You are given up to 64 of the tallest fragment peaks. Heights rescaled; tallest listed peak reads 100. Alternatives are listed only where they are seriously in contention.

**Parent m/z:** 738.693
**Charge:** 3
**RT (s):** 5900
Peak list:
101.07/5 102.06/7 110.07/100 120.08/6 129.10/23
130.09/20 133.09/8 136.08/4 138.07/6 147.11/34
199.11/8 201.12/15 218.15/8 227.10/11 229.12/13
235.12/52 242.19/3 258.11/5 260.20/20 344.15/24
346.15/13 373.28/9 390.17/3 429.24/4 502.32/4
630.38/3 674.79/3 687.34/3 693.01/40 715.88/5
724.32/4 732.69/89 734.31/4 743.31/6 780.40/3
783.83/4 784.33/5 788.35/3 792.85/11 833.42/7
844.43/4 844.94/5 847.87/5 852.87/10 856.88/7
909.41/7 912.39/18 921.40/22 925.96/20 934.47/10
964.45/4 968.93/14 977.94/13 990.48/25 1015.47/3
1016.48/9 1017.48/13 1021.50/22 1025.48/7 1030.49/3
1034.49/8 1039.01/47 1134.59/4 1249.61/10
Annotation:
immonium Q: 101.07
immonium E: 102.06
immonium H: 110.07
y_1-H2O: 129.10
y_1-NH3: 130.09
immonium Y: 136.08
y_1: 147.11
int PE-CO: 199.11
int EV-CO: 201.12
int PE: 227.10
int EV: 229.12
b_2: 235.12
y_2-H2O: 242.19
int QE: 258.11
y_2: 260.20
b_3-H2O: 346.15
y_3: 373.28
int PEY: 390.17
y_4: 502.32
y_5: 630.38
y_16+++: 693.01
y_11++: 715.88
parent-H2O+++: 732.69
b_11-H2O++: 734.31
b_11++: 743.31
y_12++: 780.40
b_12-H2O++: 783.83
b_6: 784.33
b_12++: 792.85
y_13++: 844.43
y_13++ iso1: 844.94
b_13-H2O++: 847.87
b_13++: 856.88
b_7: 912.39
b_14++: 921.40
y_14++: 925.96
b_15-H2O++: 968.93
b_15++: 977.94
y_15++: 990.48
b_16-H2O++: 1025.48
y_16-NH3++: 1030.49
b_16++: 1034.49
y_16++: 1039.01
Candidate sequences: {"HPEYQEQC[Carbamidomethyl]RQEVQELLK": 0.99}
Modifications: carbamidomethylation on C8 | Formula: C94H148N28O32S | Monoisotopic mass: 2213.0535 Da | Intensity explained: 81% | Cleavages seen: 13 of 16 | Source protein: Cytochrome P450 4F11 (CYP4F11, Q9HBI6) | Protein's organism: Homo sapiens | Order not shown by the fragments: C8-E11

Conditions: The sample derives from Homo sapiens. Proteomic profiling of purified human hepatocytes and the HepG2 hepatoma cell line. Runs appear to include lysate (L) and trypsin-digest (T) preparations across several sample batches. The sample: method: Q Exactive, LC-MS/MS. The sample was digested using trypsin. Fragmentation method: HCD.